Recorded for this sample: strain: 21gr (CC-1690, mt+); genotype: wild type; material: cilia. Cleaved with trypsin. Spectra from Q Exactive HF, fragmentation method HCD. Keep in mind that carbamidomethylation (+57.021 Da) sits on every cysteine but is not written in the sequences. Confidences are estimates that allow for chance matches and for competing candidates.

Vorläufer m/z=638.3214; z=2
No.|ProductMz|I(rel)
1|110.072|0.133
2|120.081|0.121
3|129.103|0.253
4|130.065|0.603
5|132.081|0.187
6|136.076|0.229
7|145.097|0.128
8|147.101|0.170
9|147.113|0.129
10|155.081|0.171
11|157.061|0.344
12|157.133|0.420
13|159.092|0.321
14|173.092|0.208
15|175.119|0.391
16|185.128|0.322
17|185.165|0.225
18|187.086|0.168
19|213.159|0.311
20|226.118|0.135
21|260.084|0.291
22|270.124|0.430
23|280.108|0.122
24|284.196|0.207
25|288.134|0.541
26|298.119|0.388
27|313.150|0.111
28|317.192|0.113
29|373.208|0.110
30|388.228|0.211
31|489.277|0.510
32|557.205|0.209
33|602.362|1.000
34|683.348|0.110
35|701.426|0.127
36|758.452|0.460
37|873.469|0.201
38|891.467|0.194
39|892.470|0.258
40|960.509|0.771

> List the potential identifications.
EWSDGVLTAAAR
Estimated confidence: almost certain, 99%

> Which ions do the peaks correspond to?
175.119 y(1), 317.192 y(3), 388.228 y(4), 489.277 y(5), 602.362 y(6), 701.426 y(7), 758.452 y(8), 873.469 y(9), 960.509 y(10), 298.119 b(2)-18, 288.134 a(2), 145.097 TA-28 internal, 155.081 TA-18 internal, 173.092 TA internal, 185.165 VL-28 internal, 213.159 VL internal, 159.092 Imm-W

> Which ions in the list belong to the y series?
y1, y3, y4, y5, y6, y7, y8, y9 and y10.

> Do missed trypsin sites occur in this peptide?
Zero missed sites.

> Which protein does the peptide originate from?
Cytoplasmic dynein 2 heavy chain 1 (DHC1B, Q9SMH5), residues 2083 to 2094 (not unique: other genes encoding it, 1).